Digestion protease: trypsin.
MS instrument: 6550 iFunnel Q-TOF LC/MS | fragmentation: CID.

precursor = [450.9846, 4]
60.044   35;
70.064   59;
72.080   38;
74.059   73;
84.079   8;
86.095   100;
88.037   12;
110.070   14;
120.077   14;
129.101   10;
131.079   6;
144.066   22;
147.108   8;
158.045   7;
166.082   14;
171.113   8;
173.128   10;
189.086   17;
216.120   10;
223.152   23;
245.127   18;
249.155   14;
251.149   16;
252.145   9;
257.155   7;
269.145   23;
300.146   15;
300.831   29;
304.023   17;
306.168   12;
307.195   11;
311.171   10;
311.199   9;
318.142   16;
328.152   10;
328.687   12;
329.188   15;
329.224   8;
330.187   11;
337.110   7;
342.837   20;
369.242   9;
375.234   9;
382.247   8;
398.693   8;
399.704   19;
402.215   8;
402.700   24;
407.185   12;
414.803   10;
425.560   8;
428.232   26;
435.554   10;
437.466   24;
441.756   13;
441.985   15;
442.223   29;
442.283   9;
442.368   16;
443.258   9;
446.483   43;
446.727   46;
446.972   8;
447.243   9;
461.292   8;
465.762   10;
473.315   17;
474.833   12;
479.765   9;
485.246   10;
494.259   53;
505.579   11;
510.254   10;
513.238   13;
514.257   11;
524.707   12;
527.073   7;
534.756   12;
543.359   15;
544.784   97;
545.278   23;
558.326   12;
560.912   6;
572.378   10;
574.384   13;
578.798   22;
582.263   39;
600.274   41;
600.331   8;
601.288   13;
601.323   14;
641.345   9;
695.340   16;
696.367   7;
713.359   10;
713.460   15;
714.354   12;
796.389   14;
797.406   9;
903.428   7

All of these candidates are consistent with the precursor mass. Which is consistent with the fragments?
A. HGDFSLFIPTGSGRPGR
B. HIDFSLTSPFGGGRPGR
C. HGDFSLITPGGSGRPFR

Answer: B (HIDFSLTSPFGGGRPGR).

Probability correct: 0.99
Identified fragments:
- 329.188: y3
- 328.687: y7++
- 402.215: y8++
- 300.831: y9+++
- 494.259: y10++
- 544.784: y11++
- 601.323: y12++
- 251.149: b2
- 513.238: b4
- 600.274: b5
- 713.359: b6
- 485.246: y10-H2O++
- 582.263: b5-H2O
- 695.340: b6-H2O
- 796.389: b7-H2O
- 442.223: b8-H2O++
- 223.152: a2
- 446.483: precursor-H2O++++
- 446.727: precursor-NH3++++
- 60.044: immonium S
- 70.064: immonium P
- 74.059: immonium T
- 86.095: immonium L/I
- 88.037: immonium D
- 110.070: immonium H